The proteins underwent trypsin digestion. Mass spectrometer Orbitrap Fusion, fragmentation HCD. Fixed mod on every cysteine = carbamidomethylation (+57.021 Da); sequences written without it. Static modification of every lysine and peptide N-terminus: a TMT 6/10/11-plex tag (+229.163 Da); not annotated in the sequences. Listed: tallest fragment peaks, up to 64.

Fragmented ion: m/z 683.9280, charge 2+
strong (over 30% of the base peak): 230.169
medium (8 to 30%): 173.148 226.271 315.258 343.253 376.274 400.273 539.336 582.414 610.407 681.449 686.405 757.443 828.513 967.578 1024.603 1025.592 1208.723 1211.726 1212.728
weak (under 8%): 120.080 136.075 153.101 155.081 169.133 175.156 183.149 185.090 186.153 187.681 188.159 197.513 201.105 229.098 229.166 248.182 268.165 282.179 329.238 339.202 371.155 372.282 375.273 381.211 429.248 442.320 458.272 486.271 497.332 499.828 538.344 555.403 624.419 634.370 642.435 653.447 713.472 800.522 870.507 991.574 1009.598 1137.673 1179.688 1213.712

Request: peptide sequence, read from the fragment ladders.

The neutral mass is 1365.841 Da for the 2+ precursor at m/z 683.9280.

y ladder as read from the C-terminus, with water plus a proton (19.018) as the base:
y1 376.274: +357.256 = K(+229.16)
y2 539.336: +163.062 = Y
y3 686.405: +147.069 = F
y4 757.443: +71.038 = A
y6 967.578: +210.135 = a gap consistent with L/I + P
y7 1024.603: +57.025 = G
From the last y ion to the intact peptide (MH+): 342.25 = L/I with the terminal +229.16

Start at 1.007 (a proton) and follow the b series from the N-terminus:
b1 343.253: +342.246 = L/I with the terminal +229.16
b2 400.273: +57.020 = G
b3 497.332: +97.059 = P
b4 610.407: +113.075 = L/I
b5 681.449: +71.042 = A
b6 828.513: +147.064 = F
b7 991.574: +163.061 = Y
The gap from the last b ion to the whole peptide (MH+, less water) is 357.26, which corresponds to K(+229.16)

Matched peptide: LGPLAFYK. Calculated mass: 1365.843 Da. The mass differences alone cannot distinguish L from I.

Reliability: 0.99
Matched peaks: intact tag at 230.169, a(1) at 315.258, b(1) at 343.253, y(7) at 1024.603, y(1) at 376.274, y(2) at 539.336, y(3) at 686.405, b(5) at 681.449, y(4) at 757.443, b(2) at 400.273, b(4) at 610.407, y(6) at 967.578, a(4) at 582.414, b(6) at 828.513, b(7) at 991.574, immonium F at 120.080, internal GP at 155.081, internal GPL at 268.165, immonium Y at 136.075, a(6) at 800.522, internal GPLA at 339.202, internal PLA at 282.179, a(2) at 372.282, internal PLAF at 429.248, b(3) at 497.332